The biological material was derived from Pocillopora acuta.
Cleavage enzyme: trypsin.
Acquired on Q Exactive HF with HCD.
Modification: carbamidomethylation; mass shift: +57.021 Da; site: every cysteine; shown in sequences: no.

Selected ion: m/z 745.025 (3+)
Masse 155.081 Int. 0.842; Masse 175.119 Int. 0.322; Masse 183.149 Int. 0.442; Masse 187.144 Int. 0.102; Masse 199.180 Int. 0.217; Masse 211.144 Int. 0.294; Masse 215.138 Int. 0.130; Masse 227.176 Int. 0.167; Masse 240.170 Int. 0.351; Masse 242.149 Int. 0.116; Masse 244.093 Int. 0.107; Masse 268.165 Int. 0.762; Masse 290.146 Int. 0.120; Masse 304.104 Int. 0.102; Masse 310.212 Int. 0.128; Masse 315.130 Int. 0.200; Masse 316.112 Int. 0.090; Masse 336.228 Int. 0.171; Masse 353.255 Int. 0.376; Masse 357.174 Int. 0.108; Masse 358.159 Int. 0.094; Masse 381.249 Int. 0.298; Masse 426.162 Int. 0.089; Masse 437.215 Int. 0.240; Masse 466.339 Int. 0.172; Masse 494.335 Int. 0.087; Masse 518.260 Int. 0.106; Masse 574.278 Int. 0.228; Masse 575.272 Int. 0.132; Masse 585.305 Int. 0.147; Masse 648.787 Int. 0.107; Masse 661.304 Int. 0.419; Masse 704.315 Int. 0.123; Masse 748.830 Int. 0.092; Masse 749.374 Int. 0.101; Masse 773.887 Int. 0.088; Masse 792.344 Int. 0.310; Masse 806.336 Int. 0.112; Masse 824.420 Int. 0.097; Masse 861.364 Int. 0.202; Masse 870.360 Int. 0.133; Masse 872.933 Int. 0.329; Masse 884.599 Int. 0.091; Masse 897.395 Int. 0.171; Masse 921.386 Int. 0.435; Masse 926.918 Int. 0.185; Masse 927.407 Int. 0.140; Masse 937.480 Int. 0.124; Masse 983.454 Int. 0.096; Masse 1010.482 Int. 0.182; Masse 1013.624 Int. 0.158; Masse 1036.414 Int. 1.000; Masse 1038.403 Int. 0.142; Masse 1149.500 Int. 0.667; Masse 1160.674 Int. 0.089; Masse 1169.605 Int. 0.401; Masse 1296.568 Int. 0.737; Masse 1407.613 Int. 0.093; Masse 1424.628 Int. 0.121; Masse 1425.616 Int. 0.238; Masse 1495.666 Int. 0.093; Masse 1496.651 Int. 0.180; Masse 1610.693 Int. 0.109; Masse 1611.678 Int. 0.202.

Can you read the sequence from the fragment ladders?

With m/z 745.025 and charge 3+, the precursor has a neutral mass of 2232.053 Da.

From a start of water plus a proton (19.018), the y ions read from the C-terminal end:
y1 175.119: +156.101 = R
y2 290.146: +115.027 = D
y3 437.215: +147.069 = F
y4 574.278: +137.063 = H
y5 661.304: +87.026 = S
y6 792.344: +131.040 = M
y7 921.386: +129.042 = E
y8 1036.414: +115.028 = D
y9 1149.500: +113.086 = L/I
y10 1296.568: +147.068 = F
y11 1425.616: +129.048 = maybe E
y12 1496.651: +71.035 = A
y13 1611.678: +115.027 = D
Last y -> MH+ (whole peptide): 621.38 = residues not identified by this step

b ladder, starting at 1.007 for a proton, read from the N-terminus:
b2 155.081: +154.074 = perhaps G + P (order unknown)
b3 268.165: +113.084 = L/I
b4 381.249: +113.084 = L/I
b5 494.335: +113.086 = L/I

Between the cleavages of b 494.335 and y 1611.678, by the precursor mass: 128.05 = Q

Result: <154.074>LLLQDA<129.048>FLDEMSHFDR, incomplete where a mass is shown. Mass does not tell L from I, so L stands for either.

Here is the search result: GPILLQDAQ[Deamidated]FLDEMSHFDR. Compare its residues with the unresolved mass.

The gap of 154.074 is GP, calculated 154.074.
The gap of 129.048 is Q[Deamidated], calculated 129.043.
The whole peptide comes to 2232.052 Da, against 2232.053 measured.

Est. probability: 95%
Fragment matches: y(8) = 1036.414 | b(2) = 155.081 | b(3) = 268.165 | y(10) = 1296.568 | y(9) = 1149.500 | int(PI-CO) = 183.149 | y(7) = 921.386 | y(5) = 661.304 | a(4) = 353.255 | a(3) = 240.170 | y(1) = 175.119 | y(6) = 792.344 | b(4) = 381.249 | int(PI) = 211.144 | y(3) = 437.215 | y(11) = 1425.616 | y(4) = 574.278 | int(IL-CO) = 199.180 | y(14)-H2O++ = 861.364 | y(13) = 1611.678 | int(QDA) = 315.130 | y(15)++ = 926.918 | y(12) = 1496.651 | a(5) = 466.339 | int(IL) = 227.176 | y(14)++ = 870.360 | y(2) = 290.146 | int(LQ) = 242.149 | y(13)++ = 806.336 | int(LQD) = 357.174 | int(QD) = 244.093 | y(10)++ = 648.787 | y(16)++ = 983.454 | int(LDE) = 358.159 | y(11)-H2O = 1407.613 | y(12)++ = 748.830 | int(DAQ[Deamidated]) = 316.112 | b(5) = 494.335